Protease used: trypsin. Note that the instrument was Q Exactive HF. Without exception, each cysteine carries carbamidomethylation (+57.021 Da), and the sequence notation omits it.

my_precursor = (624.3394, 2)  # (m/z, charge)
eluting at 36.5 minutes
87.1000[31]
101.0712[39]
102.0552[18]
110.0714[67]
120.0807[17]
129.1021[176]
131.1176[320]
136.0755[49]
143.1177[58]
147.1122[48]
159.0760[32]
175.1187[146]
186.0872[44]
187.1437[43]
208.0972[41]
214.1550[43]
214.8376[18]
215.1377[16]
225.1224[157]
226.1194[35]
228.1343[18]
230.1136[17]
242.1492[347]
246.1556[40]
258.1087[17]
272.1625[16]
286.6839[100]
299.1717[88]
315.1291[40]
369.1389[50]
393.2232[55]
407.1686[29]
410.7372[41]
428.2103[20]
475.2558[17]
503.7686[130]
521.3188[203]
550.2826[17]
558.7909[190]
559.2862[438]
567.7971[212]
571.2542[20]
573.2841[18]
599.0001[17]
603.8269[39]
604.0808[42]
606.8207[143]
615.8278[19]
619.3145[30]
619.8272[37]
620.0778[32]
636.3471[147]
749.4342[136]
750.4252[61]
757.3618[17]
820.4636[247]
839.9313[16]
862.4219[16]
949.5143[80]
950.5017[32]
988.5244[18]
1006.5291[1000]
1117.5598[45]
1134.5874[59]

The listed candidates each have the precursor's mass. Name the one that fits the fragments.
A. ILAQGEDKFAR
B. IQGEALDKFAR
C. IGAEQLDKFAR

IQGEALDKFAR, candidate B. Compare the matched b and y ions: 7 for A, 17 for B and 11 for C.

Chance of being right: 99%
Peak identities:
ion	m/z
y_1	175.1187
y_2	246.1556
y_3	393.2232
y_4	521.3188
y_5	636.3471
y_6	749.4342
y_7	820.4636
y_7++	410.7372
y_8	949.5143
y_8++	475.2558
y_9	1006.5291
y_9++	503.7686
y_10	1134.5874
y_10++	567.7971
b_2	242.1492
b_3	299.1717
b_4	428.2103
y_5-NH3	619.3145
y_9-H2O	988.5244
y_10-NH3	1117.5598
y_10-H2O++	558.7909
y_10-NH3++	559.2862
b_2-NH3	225.1224
a_2	214.1550
p-NH3++	615.8278
internal-QG	186.0872
internal-GEA	258.1087
internal-QGE	315.1291
imm. Q	101.0712
imm. E	102.0552
imm. F	120.0807